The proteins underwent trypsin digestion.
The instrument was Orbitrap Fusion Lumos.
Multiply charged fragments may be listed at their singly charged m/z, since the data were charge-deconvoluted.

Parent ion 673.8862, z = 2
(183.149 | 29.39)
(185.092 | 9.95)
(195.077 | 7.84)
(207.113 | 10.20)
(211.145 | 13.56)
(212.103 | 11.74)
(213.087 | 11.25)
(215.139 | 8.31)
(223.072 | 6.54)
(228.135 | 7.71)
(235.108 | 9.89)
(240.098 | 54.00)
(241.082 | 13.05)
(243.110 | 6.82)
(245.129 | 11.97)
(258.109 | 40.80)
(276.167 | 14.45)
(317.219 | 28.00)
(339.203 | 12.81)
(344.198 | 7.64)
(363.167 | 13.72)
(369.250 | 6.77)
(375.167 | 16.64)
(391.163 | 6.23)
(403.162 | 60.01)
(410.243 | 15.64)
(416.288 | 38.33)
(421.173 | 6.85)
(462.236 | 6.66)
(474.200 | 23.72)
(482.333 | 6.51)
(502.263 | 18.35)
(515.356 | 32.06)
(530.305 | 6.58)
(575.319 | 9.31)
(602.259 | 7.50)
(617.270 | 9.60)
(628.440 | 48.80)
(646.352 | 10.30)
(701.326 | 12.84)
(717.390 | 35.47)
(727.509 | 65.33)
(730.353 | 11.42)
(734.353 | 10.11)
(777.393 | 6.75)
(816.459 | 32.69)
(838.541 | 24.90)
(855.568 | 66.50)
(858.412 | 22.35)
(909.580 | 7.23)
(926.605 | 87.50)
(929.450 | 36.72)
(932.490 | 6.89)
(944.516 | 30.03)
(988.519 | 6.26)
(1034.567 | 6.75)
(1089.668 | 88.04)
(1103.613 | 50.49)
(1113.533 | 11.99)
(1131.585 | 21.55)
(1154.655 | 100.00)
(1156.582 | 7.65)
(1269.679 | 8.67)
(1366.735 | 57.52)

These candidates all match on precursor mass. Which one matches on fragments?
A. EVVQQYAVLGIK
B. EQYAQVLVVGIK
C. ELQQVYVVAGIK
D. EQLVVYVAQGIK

Result: B, EQYAQVLVVGIK. b and y ions with a match: 1 for A, 10 for B, 1 for C and 3 for D.

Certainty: 99%
What each peak is: 317.219: y3+, 416.288: y4+, 515.356: y5+, 628.440: y6+, 727.509: y7+, 855.568: y8+, 926.605: y9+, 1089.668: y10+, 258.109: b2+, 421.173: b3+, 838.541: y8-NH3+, 909.580: y9-NH3+, 240.098: b2-H2O+, 241.082: b2-NH3+, 403.162: b3-H2O+, 474.200: b4-H2O+, 602.259: b5-H2O+, 701.326: b6-H2O+, 207.113: internal-YA-CO, 228.135: internal-QV, 235.108: internal-YA, 363.167: internal-QYA, 369.250: internal-LVVG, 462.236: internal-YAQV